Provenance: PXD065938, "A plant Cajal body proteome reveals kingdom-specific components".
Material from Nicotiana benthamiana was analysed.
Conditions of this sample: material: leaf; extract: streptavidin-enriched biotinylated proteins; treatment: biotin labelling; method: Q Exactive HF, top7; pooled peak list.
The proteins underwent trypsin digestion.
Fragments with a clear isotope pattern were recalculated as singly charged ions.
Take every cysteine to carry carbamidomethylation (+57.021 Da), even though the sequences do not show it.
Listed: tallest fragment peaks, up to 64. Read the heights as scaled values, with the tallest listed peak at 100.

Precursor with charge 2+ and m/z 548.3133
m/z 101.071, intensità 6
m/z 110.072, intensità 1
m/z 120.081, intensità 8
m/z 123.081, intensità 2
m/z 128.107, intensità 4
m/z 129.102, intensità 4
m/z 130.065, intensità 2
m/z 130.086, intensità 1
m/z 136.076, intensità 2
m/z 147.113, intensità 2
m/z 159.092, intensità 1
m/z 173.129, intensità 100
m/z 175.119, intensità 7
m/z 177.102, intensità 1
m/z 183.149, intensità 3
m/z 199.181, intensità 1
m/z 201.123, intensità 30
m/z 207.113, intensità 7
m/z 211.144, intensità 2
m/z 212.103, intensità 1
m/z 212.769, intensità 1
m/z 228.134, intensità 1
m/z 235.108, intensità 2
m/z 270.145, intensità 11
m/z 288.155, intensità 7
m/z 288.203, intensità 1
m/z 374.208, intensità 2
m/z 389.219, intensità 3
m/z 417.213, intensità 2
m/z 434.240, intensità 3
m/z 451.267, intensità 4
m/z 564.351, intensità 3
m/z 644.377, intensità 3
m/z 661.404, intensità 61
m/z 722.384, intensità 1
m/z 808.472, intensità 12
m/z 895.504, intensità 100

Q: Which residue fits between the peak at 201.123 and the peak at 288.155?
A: The separation is 87.032, consistent with serine (S) at residue mass 87.032.

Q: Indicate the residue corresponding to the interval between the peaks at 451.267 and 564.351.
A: The gap is 113.084, which matches leucine or isoleucine (L/I), residue mass 113.084.

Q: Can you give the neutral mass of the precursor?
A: The expression (m/z − 1.00728) × 2 evaluates to 1094.612 Da.

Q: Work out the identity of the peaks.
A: 175.119: y1, 288.203: y2, 451.267: y3, 564.351: y4, 661.404: y5, 808.472: y6, 895.504: y7, 201.123: b2, 288.155: b3, 434.240: y3-17, 644.377: y5-17, 270.145: b3-18, 417.213: b4-18, 173.129: a2, 183.149: int(PI-28), 207.113: int(SF-28), 211.144: int(PI), 235.108: int(SF), 374.208: int(PIY), 120.081: immonium F, 136.076: immonium Y

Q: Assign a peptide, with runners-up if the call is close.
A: TVSFPIYLR [99%]

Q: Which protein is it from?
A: Methyltransferase DDB_G0268948 (LOC104221612, A0A1U7VX81, Nicotiana sylvestris), residues 203 to 211 (not unique: other genes encoding it, 5).

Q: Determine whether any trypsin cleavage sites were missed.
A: No.

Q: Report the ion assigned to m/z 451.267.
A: The ion y3 gives the peak at m/z 451.267; it corresponds to the last 3 residues (YLR), charge 1+.

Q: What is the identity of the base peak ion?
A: Ion y7 is the peak at m/z 895.504: the last 7 residues (SFPIYLR), charge 1+.